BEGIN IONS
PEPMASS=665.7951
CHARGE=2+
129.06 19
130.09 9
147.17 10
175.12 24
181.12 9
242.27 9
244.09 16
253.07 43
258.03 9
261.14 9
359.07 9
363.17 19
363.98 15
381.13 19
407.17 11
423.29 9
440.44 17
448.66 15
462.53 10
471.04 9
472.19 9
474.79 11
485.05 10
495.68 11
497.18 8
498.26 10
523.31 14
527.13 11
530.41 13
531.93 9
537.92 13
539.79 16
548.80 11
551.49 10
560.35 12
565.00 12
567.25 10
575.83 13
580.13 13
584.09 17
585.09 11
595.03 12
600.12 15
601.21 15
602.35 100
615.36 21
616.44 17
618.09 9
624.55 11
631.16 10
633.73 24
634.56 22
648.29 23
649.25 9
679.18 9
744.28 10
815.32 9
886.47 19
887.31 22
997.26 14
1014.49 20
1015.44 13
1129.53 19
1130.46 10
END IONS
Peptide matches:
  HDQAAESAQAM[Oxidation]R (99%)
Mods: oxidation on M11
Theoretical neutral mass: 1329.5732 Da
Share of listed intensity explained: 17%
Precursor neutral mass: 1329.576 Da
Order not fixed by the main ion series: H1-D2, S7-M11
Ion assignments: b2 = 253.07; y1 = 175.12; b3-H2O = 363.17; b3 = 381.13; y8^2+ = 440.44; y10^2+ = 539.79; b5 = 523.31; y6 = 679.18

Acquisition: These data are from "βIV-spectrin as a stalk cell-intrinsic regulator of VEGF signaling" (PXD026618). The sample was sourced from Mus musculus. Sample conditions: material: endothelial cells. The mass spectrometer was Orbitrap Fusion Lumos. Low-resolution MS/MS; allow 0.5 m/z on fragment masses.